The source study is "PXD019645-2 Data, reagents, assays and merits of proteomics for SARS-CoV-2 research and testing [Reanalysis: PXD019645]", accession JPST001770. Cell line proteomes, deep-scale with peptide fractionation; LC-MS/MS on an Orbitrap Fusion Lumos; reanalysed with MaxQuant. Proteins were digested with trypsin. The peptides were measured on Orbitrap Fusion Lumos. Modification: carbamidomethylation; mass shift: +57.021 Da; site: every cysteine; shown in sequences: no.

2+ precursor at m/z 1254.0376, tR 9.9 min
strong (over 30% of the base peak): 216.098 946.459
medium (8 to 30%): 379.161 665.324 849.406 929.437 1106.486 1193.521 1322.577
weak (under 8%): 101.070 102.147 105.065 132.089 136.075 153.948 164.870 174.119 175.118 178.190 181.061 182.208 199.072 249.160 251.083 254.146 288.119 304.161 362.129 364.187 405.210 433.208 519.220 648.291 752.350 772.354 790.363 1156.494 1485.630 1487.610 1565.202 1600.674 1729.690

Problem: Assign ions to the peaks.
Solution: 175.12 [y1], 304.16 [y2], 405.21 [y3], 665.32 [y5], 752.35 [y6], 849.41 [y7], 946.46 [y8], 1106.49 [y9], 1193.52 [y10], 1322.58 [y11], 1485.63 [y12], 216.10 [b2], 379.16 [b3], 648.29 [y5-17], 929.44 [y8-17], 199.07 [b2-17], 362.13 [b3-17], 288.12 [int. SAE], 364.19 [int. YLS], 101.07 [imm. Q], 136.08 [imm. Y]

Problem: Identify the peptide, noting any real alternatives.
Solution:
1. SQYLSAEENYESCPPSPYTER (near certain)

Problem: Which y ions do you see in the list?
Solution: y1, y2, y3, y5, y6, y7, y8, y9, y10, y11 and y12.

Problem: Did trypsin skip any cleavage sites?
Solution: Missed cleavages: none.

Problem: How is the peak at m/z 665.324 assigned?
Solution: m/z 665.324: y5, the last 5 residues (PYTER), charge 1+.